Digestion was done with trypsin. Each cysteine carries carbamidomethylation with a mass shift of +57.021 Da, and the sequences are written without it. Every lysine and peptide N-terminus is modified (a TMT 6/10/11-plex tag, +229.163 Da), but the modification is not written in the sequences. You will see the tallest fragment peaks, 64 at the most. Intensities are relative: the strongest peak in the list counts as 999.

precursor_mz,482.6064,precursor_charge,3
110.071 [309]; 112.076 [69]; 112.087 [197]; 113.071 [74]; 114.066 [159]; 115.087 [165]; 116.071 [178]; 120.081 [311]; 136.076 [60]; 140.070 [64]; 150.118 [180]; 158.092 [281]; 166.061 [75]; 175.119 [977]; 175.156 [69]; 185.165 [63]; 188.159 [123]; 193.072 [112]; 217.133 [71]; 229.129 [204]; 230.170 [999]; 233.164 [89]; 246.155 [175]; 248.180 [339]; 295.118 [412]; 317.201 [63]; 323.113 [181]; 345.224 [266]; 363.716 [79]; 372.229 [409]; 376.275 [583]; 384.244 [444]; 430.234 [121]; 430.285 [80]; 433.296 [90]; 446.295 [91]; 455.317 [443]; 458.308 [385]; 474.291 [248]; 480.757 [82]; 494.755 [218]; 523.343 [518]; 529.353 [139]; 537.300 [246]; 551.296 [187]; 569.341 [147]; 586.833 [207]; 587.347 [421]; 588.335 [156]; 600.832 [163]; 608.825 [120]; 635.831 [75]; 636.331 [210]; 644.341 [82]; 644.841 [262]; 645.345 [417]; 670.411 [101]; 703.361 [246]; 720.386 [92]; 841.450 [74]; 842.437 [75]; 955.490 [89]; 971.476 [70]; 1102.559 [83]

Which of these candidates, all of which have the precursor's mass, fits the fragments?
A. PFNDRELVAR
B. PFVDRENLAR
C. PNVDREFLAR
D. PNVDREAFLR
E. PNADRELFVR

Which one? A, PFNDRELVAR.

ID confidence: almost certain
Peak assignments:
| m/z | ion |
|---|---|
| 175.119 | y1 |
| 246.155 | y2 |
| 345.224 | y3 |
| 458.308 | y4 |
| 587.347 | y5 |
| 372.229 | y6++ |
| 474.291 | b2 |
| 588.335 | b3 |
| 703.361 | b4 |
| 430.234 | b5++ |
| 494.755 | b6++ |
| 551.296 | b7++ |
| 600.832 | b8++ |
| 158.092 | y1-NH3 |
| 229.129 | y2-NH3 |
| 569.341 | y5-H2O |
| 363.716 | y6-NH3++ |
| 955.490 | y8-NH3 |
| 1102.559 | y9-NH3 |
| 841.450 | b5-H2O |
| 842.437 | b5-NH3 |
| 971.476 | b6-NH3 |
| 446.295 | a2 |
| 112.087 | imm R-NH3 |
| 120.081 | imm F |
| 230.170 | intact tag |